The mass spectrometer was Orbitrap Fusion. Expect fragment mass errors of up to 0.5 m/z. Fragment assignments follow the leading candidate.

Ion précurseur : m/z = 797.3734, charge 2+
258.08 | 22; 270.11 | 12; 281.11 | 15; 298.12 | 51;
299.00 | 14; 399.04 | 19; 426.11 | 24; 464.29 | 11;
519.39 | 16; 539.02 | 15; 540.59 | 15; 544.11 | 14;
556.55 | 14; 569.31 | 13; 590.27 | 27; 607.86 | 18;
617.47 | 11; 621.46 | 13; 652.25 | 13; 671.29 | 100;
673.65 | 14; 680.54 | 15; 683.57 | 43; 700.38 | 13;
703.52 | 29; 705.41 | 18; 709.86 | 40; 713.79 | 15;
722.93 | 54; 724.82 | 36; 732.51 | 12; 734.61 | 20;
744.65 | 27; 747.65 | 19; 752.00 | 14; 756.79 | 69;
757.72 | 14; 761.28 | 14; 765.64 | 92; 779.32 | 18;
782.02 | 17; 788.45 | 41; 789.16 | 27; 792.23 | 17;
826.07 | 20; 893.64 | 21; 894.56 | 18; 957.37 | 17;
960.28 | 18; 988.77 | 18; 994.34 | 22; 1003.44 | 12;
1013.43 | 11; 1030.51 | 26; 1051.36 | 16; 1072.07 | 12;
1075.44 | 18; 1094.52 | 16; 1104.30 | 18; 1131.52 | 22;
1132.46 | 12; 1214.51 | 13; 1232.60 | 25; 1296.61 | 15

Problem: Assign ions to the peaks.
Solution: y3 426.11, y5 652.25, y8 957.37, y9 1094.52, y11 1296.61, b2 298.12, b3 399.04, a2 270.11, precursor-H2O^2 788.45

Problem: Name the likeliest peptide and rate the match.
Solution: C[Carbamidomethyl]HTTHSM[Oxidation]ALIHNR
Confidence: 0.99

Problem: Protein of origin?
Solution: DNA replication licensing factor MCM4 (MCM4, P33991), residues 331 to 343.

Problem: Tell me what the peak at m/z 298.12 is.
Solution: The peak at m/z 298.12 is b2: the first 2 residues (CH), charge 1+.

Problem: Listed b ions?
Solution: b2 and b3.

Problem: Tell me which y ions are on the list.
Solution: y3, y5, y8, y9 and y11.